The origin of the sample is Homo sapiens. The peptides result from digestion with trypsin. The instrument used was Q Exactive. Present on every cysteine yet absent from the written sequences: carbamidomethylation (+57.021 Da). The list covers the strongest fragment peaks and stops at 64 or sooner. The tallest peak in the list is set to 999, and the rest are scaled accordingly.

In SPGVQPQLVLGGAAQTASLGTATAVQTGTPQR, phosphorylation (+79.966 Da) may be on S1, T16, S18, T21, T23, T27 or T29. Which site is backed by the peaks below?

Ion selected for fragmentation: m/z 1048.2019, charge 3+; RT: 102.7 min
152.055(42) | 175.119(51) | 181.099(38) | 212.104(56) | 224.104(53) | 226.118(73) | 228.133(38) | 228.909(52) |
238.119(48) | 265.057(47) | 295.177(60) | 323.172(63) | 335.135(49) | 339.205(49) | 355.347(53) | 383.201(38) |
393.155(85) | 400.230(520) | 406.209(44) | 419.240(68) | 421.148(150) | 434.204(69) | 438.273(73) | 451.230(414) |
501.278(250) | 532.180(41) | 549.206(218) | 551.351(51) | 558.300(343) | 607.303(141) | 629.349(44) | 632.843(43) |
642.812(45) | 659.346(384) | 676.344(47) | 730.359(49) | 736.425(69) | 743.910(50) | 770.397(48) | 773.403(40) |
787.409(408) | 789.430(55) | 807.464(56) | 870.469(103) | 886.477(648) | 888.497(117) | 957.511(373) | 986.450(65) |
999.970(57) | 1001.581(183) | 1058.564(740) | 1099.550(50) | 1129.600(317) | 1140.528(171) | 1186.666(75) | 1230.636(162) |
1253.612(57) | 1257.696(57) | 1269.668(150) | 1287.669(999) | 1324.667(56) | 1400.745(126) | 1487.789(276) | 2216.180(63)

The modification is on S1: S[Phospho]PGVQPQLVLGGAAQTASLGTATAVQTGTPQR. The observation of b4+ at 421.148, b5+ at 549.206 and b10+ at 1099.550 is consistent with S1 and inconsistent with T16. Take b4+ at 421.148, b5+ at 549.206 and b10+ at 1099.550: this evidence fits S1 and not S18. Ion(s) b5+ at 549.206, y12+ at 1230.636 and y13+ at 1287.669: match for S1, no match for T21.

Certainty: 99%
Identified fragments:
- y1+, 175.119
- y3+, 400.230
- y4+, 501.278
- y5+, 558.300
- y6+, 659.346
- y7+, 787.409
- y8+, 886.477
- y9+, 957.511
- y10+, 1058.564
- y11+, 1129.600
- y12+, 1230.636
- y13+, 1287.669
- y14+, 1400.745
- y15+, 1487.789
- b2+, 265.057
- b4+, 421.148
- b5+, 549.206
- b10+, 1099.550
- y3-NH3+, 383.201
- y12-NH3++, 607.303
- y13-H2O+, 1269.668
- b3-H3PO4+, 224.104
- b4-H3PO4+, 323.172
- b5-H3PO4+, 451.230
- b5-NH3+, 532.180
- b7-H3PO4+, 676.344
- b8-H3PO4+, 789.430
- b9-H3PO4+, 888.497
- b10-H3PO4+, 1001.581
- b13-H3PO4+, 1186.666
- b14-H3PO4+, 1257.696
- a4+, 393.155
- QP internal, 226.118
- VQ internal, 228.133
- PQL internal, 339.205
- PQLV internal, 438.273